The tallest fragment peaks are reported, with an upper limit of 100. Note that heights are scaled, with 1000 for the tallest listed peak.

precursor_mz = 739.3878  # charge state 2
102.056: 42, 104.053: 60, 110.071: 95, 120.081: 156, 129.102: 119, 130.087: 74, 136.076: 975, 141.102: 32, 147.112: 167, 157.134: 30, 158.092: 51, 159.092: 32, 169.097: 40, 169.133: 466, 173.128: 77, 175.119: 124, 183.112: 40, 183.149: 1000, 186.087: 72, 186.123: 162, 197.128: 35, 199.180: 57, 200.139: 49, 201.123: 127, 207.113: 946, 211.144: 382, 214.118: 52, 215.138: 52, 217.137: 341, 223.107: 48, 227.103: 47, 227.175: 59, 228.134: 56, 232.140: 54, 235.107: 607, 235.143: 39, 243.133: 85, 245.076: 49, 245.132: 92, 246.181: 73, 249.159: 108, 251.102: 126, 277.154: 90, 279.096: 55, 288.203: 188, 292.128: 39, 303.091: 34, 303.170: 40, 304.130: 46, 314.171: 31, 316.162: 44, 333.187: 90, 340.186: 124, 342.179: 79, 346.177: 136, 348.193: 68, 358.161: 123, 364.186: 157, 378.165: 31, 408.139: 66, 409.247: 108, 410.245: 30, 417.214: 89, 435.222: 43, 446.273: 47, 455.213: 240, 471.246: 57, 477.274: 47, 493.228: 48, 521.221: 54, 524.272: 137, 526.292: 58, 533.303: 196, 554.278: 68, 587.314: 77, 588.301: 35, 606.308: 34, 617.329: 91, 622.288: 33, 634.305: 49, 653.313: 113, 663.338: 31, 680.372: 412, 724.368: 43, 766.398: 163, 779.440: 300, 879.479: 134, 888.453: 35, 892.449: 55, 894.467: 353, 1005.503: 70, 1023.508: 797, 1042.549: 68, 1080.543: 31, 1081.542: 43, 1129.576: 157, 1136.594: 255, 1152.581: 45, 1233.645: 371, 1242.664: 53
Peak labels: {"y1": 175.119, "y2": 232.140, "y3": 333.187, "y4": 446.273, "y5": 533.303, "y6": 680.372, "y7": 779.440, "y8": 894.467, "y9": 1023.508, "y10": 1136.594, "y11": 1233.645, "y11 2+": 617.329, "b2": 245.132, "y1-NH3": 158.092, "y3-NH3": 316.162, "y6-NH3": 663.338, "y9-H2O": 1005.503, "a2": 217.137, "int PIE": 340.186, "int FSI": 348.193, "int IED": 358.161, "int PIED": 455.213, "int PIEDV": 554.278, "Imm-E": 102.056, "Imm-M": 104.053, "Imm-F": 120.081}
Proposed peptides:
* LMPIEDVFSITGR: 99%
Modifications: none; Precursor mass error: -2.4 ppm; Share of listed intensity explained: 33%; Bonds covered: 11 of 12; Observed mass: 1476.761 Da; Cleavage: one end was not made by the enzyme

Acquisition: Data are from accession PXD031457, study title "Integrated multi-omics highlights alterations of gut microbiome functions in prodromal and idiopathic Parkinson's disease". Conditions of this sample: organism: human gut metagenome; material: feces. The sample was digested using trypsin. Mass spectrometer used: Q Exactive HF.